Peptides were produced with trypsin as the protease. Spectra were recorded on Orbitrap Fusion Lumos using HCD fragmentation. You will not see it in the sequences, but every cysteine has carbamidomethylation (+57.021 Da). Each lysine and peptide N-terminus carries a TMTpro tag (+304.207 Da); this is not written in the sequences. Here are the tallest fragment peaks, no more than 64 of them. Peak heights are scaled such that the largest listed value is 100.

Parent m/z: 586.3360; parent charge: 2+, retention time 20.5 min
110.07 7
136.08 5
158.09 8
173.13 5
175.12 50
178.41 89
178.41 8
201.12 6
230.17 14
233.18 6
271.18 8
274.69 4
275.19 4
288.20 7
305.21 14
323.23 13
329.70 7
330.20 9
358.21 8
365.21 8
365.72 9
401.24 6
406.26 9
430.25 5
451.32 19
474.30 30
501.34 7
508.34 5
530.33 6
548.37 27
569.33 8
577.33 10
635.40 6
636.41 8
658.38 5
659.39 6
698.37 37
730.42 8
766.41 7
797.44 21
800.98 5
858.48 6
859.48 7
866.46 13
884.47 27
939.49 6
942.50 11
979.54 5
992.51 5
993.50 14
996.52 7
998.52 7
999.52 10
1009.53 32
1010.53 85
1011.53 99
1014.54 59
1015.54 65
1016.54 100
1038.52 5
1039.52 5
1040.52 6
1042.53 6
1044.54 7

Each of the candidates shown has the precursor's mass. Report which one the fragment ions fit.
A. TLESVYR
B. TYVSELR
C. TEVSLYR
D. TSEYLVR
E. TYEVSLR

E
b and y ions matched in the spectrum: 3 for A, 6 for B, 3 for C, 3 for D and 9 for E.

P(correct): 99%
Fragment annotation: y1 at 175.12, b3 at 698.37, y4 at 474.30, b5 at 884.47, b4 at 797.44, tag ion at 305.21, b5-H2O at 866.46, precursor-H2O^2+ at 577.33, b1 at 406.26, y2-NH3 at 271.18, b2 at 569.33, y1-NH3 at 158.09, y3-NH3 at 358.21, y6 at 766.41, y2 at 288.20, b6-H2O at 979.54, imm Y at 136.08